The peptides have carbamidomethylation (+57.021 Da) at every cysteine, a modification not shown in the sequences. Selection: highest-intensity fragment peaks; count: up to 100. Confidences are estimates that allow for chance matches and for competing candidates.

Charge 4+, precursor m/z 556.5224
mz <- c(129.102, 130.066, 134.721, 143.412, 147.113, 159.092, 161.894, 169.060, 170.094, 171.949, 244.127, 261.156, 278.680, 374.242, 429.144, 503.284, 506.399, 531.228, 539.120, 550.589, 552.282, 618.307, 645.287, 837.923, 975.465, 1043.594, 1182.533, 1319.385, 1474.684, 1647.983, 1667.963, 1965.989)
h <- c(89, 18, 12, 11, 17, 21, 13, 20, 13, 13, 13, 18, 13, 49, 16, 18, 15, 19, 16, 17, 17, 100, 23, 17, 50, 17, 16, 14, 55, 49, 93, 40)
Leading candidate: EGAGPHNWGTLKDEIDELNK, good
Modifications: none
Elemental formula: C96H147N27O34
Calculated monoisotopic mass: 2222.0604 Da
Intensity explained: 59%
Measured neutral mass: 2222.060 Da
Order not shown by the fragments: E1-A3, G4-H6, N7-L11, D13-I15
Assignments:
mz,ion
618.31,y5
129.10,y1-18
1474.68,b14-18
975.47,y8
374.24,y3
1965.99,y17
159.09,imm. W
169.06,b2-18
531.23,b6-18
503.28,y4
261.16,y2
837.92,y14(2+)
552.28,y9(2+)
147.11,y1
244.13,y2-17

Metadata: The study's record names Spodoptera frugiperda and Trichoplusia ni. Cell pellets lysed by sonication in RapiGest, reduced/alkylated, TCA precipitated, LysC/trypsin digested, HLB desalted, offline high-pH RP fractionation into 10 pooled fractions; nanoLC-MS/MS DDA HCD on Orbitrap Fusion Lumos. Sample details: strain: High Five; material: cells; extract: tryptic peptides, high pH reversed-phase prefractionated; method: MaxQuant Andromeda peak list, HCD FTMS. The protein sample was treated with trypsin for digestion. Note that fragments of known charge are reported as if singly charged.